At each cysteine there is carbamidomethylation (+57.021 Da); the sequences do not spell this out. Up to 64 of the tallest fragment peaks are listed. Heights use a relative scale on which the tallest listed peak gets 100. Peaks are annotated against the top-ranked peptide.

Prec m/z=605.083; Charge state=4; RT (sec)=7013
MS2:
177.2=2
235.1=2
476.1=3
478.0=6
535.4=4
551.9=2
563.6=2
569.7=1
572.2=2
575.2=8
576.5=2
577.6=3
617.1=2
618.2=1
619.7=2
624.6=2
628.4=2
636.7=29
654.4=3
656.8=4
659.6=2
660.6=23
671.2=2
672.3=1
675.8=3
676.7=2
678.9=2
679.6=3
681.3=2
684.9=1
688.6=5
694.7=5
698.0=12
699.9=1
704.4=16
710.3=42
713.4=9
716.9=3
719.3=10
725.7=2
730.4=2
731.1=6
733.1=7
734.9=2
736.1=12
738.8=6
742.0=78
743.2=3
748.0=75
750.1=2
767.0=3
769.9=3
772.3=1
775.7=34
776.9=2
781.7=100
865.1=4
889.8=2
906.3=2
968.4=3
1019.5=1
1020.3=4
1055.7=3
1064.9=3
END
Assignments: y20+++ 719.3; b6 671.2; b9 968.4; b19++ 1064.9; b20+++ 748.0; y18-H2O+++ 660.6; a2 235.1; b19-H2O+++ or b19-NH3+++ 704.4; b13++ or b19+++ 710.3; b21+++ or y14++ 781.7
Possible sequences:
1. DFSAHIPSIPKILELDHLTITG, probability 0.90
Calculated mass: 2416.3002 Da; Bond coverage: 5 of 21

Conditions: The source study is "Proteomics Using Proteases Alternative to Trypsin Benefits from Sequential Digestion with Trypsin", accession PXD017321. Species sampled: Schizosaccharomyces pombe OY26. Sample conditions: strain: oy26; material: whole cell lysate; extract: in-gel digest with AspN. Enzyme used for proteolysis: Asp-N. For these measurements the instrument was LTQ Orbitrap Elite and fragmentation was done by CID. Low-resolution MS/MS; allow 0.5 m/z on fragment masses.